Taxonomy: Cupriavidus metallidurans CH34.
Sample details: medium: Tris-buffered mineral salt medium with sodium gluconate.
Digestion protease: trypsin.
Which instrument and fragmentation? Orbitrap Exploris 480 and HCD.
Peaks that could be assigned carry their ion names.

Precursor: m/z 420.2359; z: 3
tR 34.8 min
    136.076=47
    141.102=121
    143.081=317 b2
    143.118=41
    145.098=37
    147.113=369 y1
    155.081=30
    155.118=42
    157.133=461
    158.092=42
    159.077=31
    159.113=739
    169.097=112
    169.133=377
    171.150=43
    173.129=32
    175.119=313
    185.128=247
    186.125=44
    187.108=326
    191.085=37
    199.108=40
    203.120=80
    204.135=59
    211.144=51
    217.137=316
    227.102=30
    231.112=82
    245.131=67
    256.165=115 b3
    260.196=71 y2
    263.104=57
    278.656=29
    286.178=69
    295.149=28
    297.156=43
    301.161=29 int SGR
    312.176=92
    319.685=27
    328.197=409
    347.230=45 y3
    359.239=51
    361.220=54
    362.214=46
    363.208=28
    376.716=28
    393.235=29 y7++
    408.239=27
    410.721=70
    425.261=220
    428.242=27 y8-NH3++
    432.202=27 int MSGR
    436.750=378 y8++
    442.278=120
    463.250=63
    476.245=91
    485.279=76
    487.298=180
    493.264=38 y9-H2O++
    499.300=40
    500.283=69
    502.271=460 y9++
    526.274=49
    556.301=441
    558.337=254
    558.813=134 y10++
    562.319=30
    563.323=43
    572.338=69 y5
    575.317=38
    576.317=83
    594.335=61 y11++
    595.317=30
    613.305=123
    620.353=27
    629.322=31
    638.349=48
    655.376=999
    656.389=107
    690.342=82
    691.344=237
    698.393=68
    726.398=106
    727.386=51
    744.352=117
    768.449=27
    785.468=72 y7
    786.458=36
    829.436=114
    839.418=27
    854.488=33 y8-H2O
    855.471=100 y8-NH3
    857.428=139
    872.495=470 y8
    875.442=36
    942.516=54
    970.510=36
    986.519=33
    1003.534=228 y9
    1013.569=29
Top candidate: AALMSGRPQSLK
Confidence: 99%
Modifications: none; Molecular formula: C53H95N17O16S; Calculated monoisotopic mass: 1257.6863 Da; Precursor error: -0.4 ppm; Bond coverage: 9 of 11; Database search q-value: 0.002; Protein: Soluble lytic murein transglycosylase (Rmet_0176, Q1LS14); Protein positions: 627-638; Measured neutral mass: 1257.686 Da; Residues the ladder does not order: G6-R7, P8-Q9